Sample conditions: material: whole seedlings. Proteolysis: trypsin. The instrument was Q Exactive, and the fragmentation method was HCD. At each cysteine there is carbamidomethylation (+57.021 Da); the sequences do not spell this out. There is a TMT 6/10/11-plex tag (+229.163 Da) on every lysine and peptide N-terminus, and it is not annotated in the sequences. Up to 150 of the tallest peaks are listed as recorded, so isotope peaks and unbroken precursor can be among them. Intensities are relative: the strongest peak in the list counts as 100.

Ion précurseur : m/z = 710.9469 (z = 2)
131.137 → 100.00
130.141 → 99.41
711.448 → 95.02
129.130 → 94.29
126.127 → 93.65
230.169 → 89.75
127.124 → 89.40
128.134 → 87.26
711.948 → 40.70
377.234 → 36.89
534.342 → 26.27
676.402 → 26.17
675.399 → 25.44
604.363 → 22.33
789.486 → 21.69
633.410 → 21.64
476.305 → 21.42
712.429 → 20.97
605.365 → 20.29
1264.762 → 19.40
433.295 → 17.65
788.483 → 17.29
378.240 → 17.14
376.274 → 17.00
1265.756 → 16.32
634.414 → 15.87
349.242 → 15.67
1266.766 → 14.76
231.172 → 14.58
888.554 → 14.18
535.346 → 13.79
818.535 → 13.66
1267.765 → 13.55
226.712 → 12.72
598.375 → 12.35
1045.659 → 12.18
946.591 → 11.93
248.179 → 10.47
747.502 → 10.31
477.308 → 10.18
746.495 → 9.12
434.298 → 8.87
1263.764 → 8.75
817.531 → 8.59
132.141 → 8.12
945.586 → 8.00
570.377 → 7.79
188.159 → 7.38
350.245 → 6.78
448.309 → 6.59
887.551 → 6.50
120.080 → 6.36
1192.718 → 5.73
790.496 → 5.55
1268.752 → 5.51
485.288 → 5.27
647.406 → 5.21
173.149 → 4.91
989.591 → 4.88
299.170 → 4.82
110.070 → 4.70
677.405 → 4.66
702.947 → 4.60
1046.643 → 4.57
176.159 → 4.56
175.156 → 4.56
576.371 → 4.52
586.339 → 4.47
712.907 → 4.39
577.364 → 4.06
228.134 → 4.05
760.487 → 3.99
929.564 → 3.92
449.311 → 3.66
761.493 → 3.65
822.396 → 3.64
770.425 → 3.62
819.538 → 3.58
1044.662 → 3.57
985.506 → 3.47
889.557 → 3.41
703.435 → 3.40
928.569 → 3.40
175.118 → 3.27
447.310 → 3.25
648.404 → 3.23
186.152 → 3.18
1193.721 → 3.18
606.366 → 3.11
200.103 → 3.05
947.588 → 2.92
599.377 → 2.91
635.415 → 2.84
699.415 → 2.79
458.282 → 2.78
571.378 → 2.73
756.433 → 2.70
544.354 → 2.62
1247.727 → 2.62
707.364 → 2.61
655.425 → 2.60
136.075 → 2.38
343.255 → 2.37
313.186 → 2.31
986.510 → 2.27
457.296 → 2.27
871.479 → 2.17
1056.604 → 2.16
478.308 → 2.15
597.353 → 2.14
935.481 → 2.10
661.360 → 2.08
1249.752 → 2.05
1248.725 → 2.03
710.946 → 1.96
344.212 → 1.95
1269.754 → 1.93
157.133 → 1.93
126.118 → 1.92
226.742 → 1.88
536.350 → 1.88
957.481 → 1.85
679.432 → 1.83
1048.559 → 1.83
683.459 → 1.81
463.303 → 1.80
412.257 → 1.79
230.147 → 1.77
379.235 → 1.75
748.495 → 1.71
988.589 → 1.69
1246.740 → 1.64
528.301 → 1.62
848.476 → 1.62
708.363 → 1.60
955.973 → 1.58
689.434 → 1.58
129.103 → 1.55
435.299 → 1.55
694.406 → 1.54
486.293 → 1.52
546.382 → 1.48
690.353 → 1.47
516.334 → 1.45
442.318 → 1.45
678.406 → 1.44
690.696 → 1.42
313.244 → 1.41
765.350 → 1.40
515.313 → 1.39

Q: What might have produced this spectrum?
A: FVQAIVTGK
Reliability: near certain, 99%
Also possible: n/a

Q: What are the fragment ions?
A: y1 (376.274) | y2 (433.295) | y3 (534.342) | y4 (633.410) | y5 (746.495) | y6 (817.531) | y7 (945.586) | y8 (1044.662) | b1 (377.234) | b2 (476.305) | b3 (604.363) | b4 (675.399) | b5 (788.483) | b6 (887.551) | b7 (988.589) | y3-H2O (516.334) | y7-NH3 (928.569) | a1 (349.242) | a2 (448.309) | a3 (576.371) | a4 (647.406) | a5 (760.487) | p 2+ (710.946) | QA internal (200.103) | VQ internal (228.134) | VQA internal (299.170) | QAI internal (313.186) | VQAI internal (412.257) | immonium F (120.080) | tag ion (230.169) | tag reporter (126.118) | tag reporter (126.127) | tag reporter (127.124) | tag reporter (128.134) | tag reporter (129.130) | tag reporter (130.141) | tag reporter (131.137) | tag reporter isotope (132.141) | tag ion isotope (231.172) | a1 isotope (350.245) | b1 isotope (378.240) | y2 isotope (434.298) | y2 2nd isotope (435.299) | a2 isotope (449.311) | b2 isotope (477.308) | b2 2nd isotope (478.308) | y3 isotope (535.346) | y3 2nd isotope (536.350) | y4 isotope (634.414) | y4 2nd isotope (635.415) | a4 isotope (648.404) | a5 isotope (761.493) | y7-NH3 isotope (929.564)